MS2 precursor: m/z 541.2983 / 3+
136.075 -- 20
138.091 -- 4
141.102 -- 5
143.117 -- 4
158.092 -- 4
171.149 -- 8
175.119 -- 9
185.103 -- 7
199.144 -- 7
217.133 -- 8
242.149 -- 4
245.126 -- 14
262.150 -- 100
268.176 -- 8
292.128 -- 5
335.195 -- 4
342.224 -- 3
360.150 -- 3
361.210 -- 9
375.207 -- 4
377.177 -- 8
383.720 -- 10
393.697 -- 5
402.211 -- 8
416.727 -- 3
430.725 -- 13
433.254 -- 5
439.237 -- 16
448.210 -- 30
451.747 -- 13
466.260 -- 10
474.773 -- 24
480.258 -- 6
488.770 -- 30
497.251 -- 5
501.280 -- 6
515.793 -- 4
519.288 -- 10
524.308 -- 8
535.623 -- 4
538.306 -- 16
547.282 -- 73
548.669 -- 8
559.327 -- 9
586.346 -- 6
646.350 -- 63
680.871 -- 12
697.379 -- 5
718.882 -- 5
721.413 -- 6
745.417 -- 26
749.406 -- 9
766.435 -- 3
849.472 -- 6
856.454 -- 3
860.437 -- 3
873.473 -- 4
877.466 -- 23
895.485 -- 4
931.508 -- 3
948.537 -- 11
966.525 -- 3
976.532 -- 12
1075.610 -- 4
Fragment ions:
| m/z | ion |
|---|---|
| 136.075 | Imm-Y |
| 158.092 | y1-NH3 |
| 171.149 | internal VV-CO |
| 175.119 | y1 |
| 199.144 | internal VV |
| 245.126 | y2-NH3 |
| 262.150 | y2 |
| 292.128 | internal YQ |
| 342.224 | b2 |
| 360.150 | y3-NH3 |
| 375.207 | b5^2+ |
| 377.177 | y3 |
| 430.725 | b6-NH3^2+ |
| 439.237 | b6^2+ |
| 448.210 | y4 |
| 480.258 | b7-NH3^2+ |
| 488.770 | b7^2+ |
| 535.623 | precursor-NH3^3+ |
| 538.306 | b8^2+ |
| 547.282 | y5 |
| 586.346 | b4 |
| 646.350 | y6 |
| 680.871 | b11^2+ |
| 718.882 | y12^2+ |
| 721.413 | a5 |
| 745.417 | y7 |
| 749.406 | b5 |
| 849.472 | a6 |
| 856.454 | y8-NH3 |
| 860.437 | b6-NH3 |
| 873.473 | y8 |
| 877.466 | b6 |
| 948.537 | a7 |
| 976.532 | b7 |
| 1075.610 | b8 |
Rank 1: (+57.02)-KRPFYQVVVADSR
Match probability: 70%
Alternative assignments: K(+57.02)RPFYQVVVADSR, probability 20%
These differ only in where the modification sits.

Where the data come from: Experimental condition: method: data-dependent acquisition. Enzyme: trypsin. The spectra were recorded with HCD fragmentation.